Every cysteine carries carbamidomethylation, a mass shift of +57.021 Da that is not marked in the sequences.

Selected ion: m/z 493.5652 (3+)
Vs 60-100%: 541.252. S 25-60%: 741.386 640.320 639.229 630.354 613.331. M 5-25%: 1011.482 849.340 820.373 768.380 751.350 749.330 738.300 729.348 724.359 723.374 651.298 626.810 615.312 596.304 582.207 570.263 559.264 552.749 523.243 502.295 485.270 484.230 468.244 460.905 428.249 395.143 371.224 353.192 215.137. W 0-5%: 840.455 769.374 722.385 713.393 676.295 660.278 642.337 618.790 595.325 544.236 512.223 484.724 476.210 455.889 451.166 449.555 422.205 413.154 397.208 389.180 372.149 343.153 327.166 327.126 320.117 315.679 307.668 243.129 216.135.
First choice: KLEGGQQVGMHS(ph)K
Probability correct: 99%
Mods: phosphorylation on S12
Chemical formula: C58H100N19O22PS
Theoretical neutral mass: 1477.6749 Da
Protein: Serine/threonine-protein kinase Nek9 (NEK9, Q8TD19)
Position in protein: 933-945
Matched peaks:
y3 451.166
y4 582.207
y5 639.229
y5 2+ 320.117
y6 738.300
b3 371.224
b4 428.249
b5 485.270
b6 613.331
b7 741.386
b8 840.455
y2-H3PO4 216.135
y3-H3PO4 353.192
y4-H3PO4 484.230
y5-H3PO4 541.252
y6-H3PO4 640.320
y7-H3PO4 768.380
y7-NH3 849.340
y11-H3PO4 2+ 570.263
y12-H3PO4 2+ 626.810
b5-NH3 468.244
b6-H2O 595.325
b6-NH3 596.304
b7-H2O 723.374
b7-NH3 724.359
b10-NH3 1011.482
a7 713.393
p-H3PO4 3+ 460.905
int EGGQ 372.149

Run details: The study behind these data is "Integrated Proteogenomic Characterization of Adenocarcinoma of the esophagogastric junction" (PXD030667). Species: Homo sapiens. Digestion enzyme: trypsin. Measurements were performed with autoflex as the instrument.